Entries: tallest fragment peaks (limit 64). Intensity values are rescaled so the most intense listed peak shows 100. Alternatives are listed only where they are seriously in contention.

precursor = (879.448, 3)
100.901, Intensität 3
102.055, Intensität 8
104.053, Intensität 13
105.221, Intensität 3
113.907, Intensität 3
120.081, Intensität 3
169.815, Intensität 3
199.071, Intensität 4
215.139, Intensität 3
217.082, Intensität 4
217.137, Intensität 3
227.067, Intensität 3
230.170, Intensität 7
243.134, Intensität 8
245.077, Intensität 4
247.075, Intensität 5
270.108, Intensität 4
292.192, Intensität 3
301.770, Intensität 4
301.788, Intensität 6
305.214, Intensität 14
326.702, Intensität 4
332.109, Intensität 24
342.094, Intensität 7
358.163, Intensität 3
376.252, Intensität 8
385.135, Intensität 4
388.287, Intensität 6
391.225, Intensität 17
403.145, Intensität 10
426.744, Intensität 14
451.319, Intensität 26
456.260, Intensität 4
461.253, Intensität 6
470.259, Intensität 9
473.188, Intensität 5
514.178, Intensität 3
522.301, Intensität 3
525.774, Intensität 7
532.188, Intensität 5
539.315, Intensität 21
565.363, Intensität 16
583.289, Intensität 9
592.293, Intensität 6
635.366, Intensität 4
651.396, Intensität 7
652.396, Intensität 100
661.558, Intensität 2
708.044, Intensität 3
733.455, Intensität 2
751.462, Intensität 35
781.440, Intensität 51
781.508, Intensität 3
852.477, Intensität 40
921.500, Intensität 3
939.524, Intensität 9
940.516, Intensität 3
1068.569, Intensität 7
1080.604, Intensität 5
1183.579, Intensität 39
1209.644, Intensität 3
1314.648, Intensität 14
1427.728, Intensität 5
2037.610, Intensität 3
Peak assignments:
mz,ion
102.055,imm(E)
104.053,imm(M)
199.071,int SE-H2O
215.139,int IE-CO
217.082,int SE
227.067,int ED-H2O
243.134,int IE
245.077,int ED
247.075,int DM
305.214,cleaved tag
326.702,y3++
332.109,int SED
358.163,int LED
376.252,b1
403.145,int ASED
451.319,y1
473.188,int LEDD
539.315,b2
565.363,y2
635.366,y3-NH3
652.396,b3
733.455,y4-H2O
751.462,y4
781.440,b4
852.477,b5
921.500,b6-H2O
939.524,b6
1068.569,b7
1183.579,b8
1209.644,y8
Call: (tmtpro)-AYIEASEDMLEDDVVSNK(tmtpro) (prob. 99%)
Share of listed intensity explained: 72%
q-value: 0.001
Measured neutral mass: 2635.322 Da
Order not shown by the fragments: M9-L10, E11-V14

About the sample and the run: The analysed material came from Arabidopsis thaliana. The proteins had been digested by trypsin. Fragmentation was carried out by HCD, with Q Exactive HF as the instrument.